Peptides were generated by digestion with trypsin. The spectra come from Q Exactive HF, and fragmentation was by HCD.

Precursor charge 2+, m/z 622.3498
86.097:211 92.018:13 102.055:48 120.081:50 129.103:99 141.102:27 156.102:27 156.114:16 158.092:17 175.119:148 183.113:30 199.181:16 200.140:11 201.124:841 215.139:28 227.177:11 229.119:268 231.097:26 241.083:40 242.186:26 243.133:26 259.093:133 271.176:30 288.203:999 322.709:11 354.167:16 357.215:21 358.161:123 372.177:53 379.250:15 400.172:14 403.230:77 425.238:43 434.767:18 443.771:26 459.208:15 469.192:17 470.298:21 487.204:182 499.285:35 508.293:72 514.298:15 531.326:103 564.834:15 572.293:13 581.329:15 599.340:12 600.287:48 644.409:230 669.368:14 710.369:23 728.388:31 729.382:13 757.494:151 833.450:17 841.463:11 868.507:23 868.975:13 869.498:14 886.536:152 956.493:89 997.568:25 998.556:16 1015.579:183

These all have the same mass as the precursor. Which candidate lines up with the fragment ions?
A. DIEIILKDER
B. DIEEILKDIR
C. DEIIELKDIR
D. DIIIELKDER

Chosen: B (DIEEILKDIR). Matched b and y ions per candidate: 8 for A, 19 for B, 13 for C and 5 for D.

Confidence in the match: 99%
Identified fragments:
* 288.20 = y2
* 201.12 = a2
* 229.12 = b2
* 644.41 = y5
* 86.10 = imm(L/I)
* 1015.58 = y8
* 487.20 = b4
* 886.54 = y7
* 757.49 = y6
* 175.12 = y1
* 259.09 = int(EE)
* 358.16 = b3
* 531.33 = y4
* 956.49 = b8
* 403.23 = y3
* 508.29 = y8 2+
* 372.18 = int(IEE)
* 600.29 = b5
* 102.06 = imm(E)
* 241.08 = int(EE-H2O)
* 499.29 = y8-H2O 2+
* 271.18 = y2-NH3
* 215.14 = int(IE-CO)
* 242.19 = int(LK)
* 443.77 = y7 2+
* 231.10 = int(EE-CO)
* 243.13 = int(IE)
* 997.57 = y8-H2O
* 357.22 = int(LKD)
* 470.30 = int(ILKD)
* 434.77 = y7-H2O 2+
* 469.19 = b4-H2O
* 158.09 = y1-NH3
* 199.18 = int(IL-CO)
* 354.17 = int(IEE-H2O)
* 998.56 = y8-NH3
* 564.83 = y9 2+
* 379.25 = y6 2+
* 459.21 = a4
* 514.30 = y4-NH3
* 572.29 = a5
* 841.46 = b7
* 322.71 = y5 2+
* 227.18 = int(IL)